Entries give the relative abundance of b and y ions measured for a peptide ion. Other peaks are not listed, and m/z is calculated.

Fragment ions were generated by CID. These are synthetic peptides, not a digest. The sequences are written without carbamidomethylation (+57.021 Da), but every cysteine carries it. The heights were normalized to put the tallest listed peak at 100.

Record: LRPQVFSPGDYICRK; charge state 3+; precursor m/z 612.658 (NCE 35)
184.126 1 b3^2
232.126 1 y3^2
248.156 1 b4^2
270.192 11 b2
288.668 2 y4^2
297.690 3 b5^2
303.214 3 y2
367.245 1 b3
370.200 24 y5^2
371.224 6 b6^2
414.740 14 b7^2
427.713 7 y6^2
456.224 5 y7^2
463.245 24 y3
463.266 24 b8^2
491.777 2 b9^2
495.304 13 b4
504.750 100 y8^2
548.266 21 y9^2
549.291 10 b10^2
576.329 25 y4
594.372 43 b5
621.800 5 y10^2
671.335 4 y11^2
687.364 3 b12^2
735.364 2 y12^2
739.392 21 y5
741.441 27 b6
767.380 4 b13^2
783.890 20 y13^2
828.473 60 b7
845.430 13 b14^2
854.419 26 y6
861.941 1 y14^2
911.440 16 y7
925.525 1 b8
982.547 2 b9
1008.493 32 y8
1095.525 11 y9
1097.574 16 b10
1242.594 2 y10
1260.637 3 b11
1341.662 1 y11
1373.721 1 b12

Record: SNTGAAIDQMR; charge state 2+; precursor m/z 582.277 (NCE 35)
175.119 6 y1
202.082 10 b2
303.130 25 b3
306.159 14 y2
331.668 4 y5^2
360.151 5 b4
367.187 1 y6^2
431.188 22 b5
431.216 22 y8^2
434.218 18 y3
481.740 45 y9^2
502.226 15 b6
549.245 100 y4
615.310 15 b7
662.329 59 y5
730.337 15 b8
733.366 92 y6
804.403 22 y7
858.395 9 b9
861.425 47 y8
962.472 30 y9
989.436 15 b10

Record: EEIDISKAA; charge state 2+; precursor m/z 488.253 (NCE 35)
161.092 10 y2
259.092 9 b2
289.187 16 y3
302.669 1 y6^2
359.211 10 y7^2
372.177 7 b3
376.219 100 y4
408.211 5 b7^2
443.729 50 b8^2
600.288 4 b5
604.330 31 y6
687.320 3 b6
717.414 14 y7
815.415 8 b7
846.457 1 y8
886.452 2 b8

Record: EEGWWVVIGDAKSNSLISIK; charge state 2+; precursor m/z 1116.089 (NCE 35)
316.114 1 b3
347.229 5 y3
460.313 3 y4
502.193 3 b4
573.397 4 y5
588.335 1 y11^2
660.429 5 y6
673.388 2 y13^2
688.273 6 b5
722.922 4 y14^2
729.357 3 b13^2
772.456 5 y15^2
774.472 5 y7
786.378 2 b14^2
787.341 11 b6
829.894 2 b15^2
861.504 19 y8
865.496 15 y16^2
886.409 22 b7
886.436 22 b16^2
958.536 41 y17^2
987.046 29 y18^2
989.599 12 y9
999.493 16 b8
1043.036 7 b19^2
1051.568 15 y19^2
1056.515 4 b9
1060.636 41 y10
1171.542 8 b10
1175.663 15 y11
1232.684 100 y12
1242.579 5 b11
1345.769 60 y13
1370.674 1 b12
1444.837 52 y14
1457.706 2 b13
1543.905 22 y15
1571.749 2 b14
1658.781 1 b15
1729.985 6 y16
1771.865 2 b16
1884.949 7 b17
1916.064 2 y17
1971.981 1 b18
1973.085 1 y18

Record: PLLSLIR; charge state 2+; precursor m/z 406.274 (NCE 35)
175.119 3 y1
211.144 33 b2
288.203 3 y2
301.205 1 y5^2
324.228 10 b3
357.747 1 y6^2
401.287 3 y3
411.260 1 b4
488.319 34 y4
524.344 1 b5
601.403 100 y5
637.428 1 b6
714.487 14 y6